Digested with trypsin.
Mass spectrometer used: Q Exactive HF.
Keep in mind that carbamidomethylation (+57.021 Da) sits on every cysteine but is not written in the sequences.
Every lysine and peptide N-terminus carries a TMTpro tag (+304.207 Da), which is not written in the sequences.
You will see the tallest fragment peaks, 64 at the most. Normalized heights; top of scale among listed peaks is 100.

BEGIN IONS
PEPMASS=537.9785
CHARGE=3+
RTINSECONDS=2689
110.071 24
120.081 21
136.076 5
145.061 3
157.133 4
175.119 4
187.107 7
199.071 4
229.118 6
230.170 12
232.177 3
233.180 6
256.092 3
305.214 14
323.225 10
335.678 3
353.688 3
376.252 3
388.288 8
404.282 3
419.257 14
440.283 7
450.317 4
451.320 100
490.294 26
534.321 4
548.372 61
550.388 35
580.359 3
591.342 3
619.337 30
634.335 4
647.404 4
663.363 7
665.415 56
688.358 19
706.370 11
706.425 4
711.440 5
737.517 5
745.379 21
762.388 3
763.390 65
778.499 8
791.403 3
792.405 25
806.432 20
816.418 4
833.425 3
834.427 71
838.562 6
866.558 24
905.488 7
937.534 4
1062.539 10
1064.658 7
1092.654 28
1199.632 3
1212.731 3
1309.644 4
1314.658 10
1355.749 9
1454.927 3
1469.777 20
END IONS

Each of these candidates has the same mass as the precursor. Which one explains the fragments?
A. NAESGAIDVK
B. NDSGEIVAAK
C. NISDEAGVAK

NAESGAIDVK (A). Matching b and y ions: 11 for A, 2 for B and 2 for C.

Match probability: 99%
Annotation:
  145.061 internal SG
  229.118 internal ID
  305.214 tag ion
  419.257 b1
  451.320 y1
  490.294 b2
  550.388 y2
  591.342 a3
  619.337 b3
  647.404 y3-H2O
  665.415 y3
  688.358 b4-H2O
  706.370 b4
  745.379 b5-H2O
  763.390 b5
  778.499 y4
  806.432 a6
  816.418 b6-H2O
  834.427 b6
  1062.539 b8